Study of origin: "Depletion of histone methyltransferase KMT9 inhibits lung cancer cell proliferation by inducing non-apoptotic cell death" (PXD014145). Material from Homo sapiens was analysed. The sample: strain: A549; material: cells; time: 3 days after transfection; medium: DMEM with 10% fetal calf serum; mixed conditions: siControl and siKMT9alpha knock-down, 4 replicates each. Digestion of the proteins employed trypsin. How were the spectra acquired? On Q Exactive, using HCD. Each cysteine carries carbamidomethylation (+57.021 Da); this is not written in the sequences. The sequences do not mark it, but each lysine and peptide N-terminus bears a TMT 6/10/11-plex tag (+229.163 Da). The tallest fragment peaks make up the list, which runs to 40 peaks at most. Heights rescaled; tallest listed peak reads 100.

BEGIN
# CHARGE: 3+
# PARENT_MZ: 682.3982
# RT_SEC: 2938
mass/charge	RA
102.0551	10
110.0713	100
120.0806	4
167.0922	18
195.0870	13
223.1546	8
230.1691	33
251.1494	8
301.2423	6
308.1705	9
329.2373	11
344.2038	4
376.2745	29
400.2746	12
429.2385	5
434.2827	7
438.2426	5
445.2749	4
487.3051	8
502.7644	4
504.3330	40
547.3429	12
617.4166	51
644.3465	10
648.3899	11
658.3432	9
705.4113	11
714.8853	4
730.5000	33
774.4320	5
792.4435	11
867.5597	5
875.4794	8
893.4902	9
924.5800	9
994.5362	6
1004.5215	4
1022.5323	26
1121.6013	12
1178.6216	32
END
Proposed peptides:
  VAFTGSTEVGHLIQK 99%
Calculated monoisotopic mass: 2044.1723 Da
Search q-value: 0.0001
Taxon: Homo sapiens
Precursor neutral mass: 2044.173 Da
Order not fixed by the main ion series: none
Ions assigned:
| m/z | ion |
|---|---|
| 102.06 | Imm-E |
| 110.07 | Imm-H |
| 120.08 | Imm-F |
| 167.09 | internal GH-CO |
| 195.09 | internal GH |
| 223.15 | internal HL-CO |
| 230.17 | tag ion |
| 251.15 | internal HL |
| 301.24 | a1 |
| 308.17 | internal GHL |
| 329.24 | b1 |
| 376.27 | y1 |
| 400.27 | b2 |
| 434.28 | y5 2+ |
| 487.31 | y2-NH3 |
| 504.33 | y2 |
| 547.34 | b3 |
| 617.42 | y3 |
| 648.39 | b4 |
| 658.34 | b11 2+ |
| 705.41 | b5 |
| 714.89 | b12 2+ |
| 730.50 | y4 |
| 774.43 | b6-H2O |
| 792.44 | b6 |
| 867.56 | y5 |
| 875.48 | b7-H2O |
| 893.49 | b7 |
| 924.58 | y6 |
| 994.54 | a8 |
| 1004.52 | b8-H2O |
| 1022.53 | b8 |
| 1121.60 | b9 |
| 1178.62 | b10 |